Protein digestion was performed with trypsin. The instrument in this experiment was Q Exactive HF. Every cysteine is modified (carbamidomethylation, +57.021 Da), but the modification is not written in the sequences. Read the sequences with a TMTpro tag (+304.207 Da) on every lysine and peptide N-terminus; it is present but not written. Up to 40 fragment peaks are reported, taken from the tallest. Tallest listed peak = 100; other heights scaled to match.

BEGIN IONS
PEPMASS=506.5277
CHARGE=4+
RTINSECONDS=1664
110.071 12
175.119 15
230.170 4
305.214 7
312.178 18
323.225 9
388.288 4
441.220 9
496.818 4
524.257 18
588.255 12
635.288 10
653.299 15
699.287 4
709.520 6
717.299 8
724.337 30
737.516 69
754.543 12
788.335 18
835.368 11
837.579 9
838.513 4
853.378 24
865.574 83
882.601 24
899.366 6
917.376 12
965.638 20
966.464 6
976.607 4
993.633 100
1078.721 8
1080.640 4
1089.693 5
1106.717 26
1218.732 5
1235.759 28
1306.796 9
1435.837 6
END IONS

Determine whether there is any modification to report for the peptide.
Yes, it has oxidation on M8.

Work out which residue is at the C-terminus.
Arginine, R.

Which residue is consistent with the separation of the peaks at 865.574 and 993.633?
The interval measures 128.059 and matches glutamine (Q), residue mass 128.059.

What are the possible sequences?
KQQLEAEM(ox)EHR
Chance of being right: 99%

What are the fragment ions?
993.633 (b3); 865.574 (b2); 737.516 (b1); 724.337 (y6-64); 1235.759 (b5); 1106.717 (b4); 853.378 (y7-64); 965.638 (a3); 312.178 (y2); 788.335 (y6); 524.257 (y4-64); 175.119 (y1); 653.299 (y5-64); 917.376 (y7); 110.071 (imm. H); 588.255 (y4); 837.579 (a2); 441.220 (y3); 1306.796 (b6); 1078.721 (a4); 717.299 (y5); 305.214 (intact tag); 709.520 (a1); 899.366 (y7-18); 1435.837 (b7); 966.464 (y8-64); 1218.732 (b5-17); 1089.693 (b4-17); 976.607 (b3-17); 699.287 (y5-18)

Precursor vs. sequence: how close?
The calculated m/z equals 506.5276; accordingly, the error equals +0.2 ppm.

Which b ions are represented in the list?
b1, b2, b3, b4, b5, b6 and b7.

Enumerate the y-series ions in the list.
y1, y2, y3, y4, y5, y6 and y7.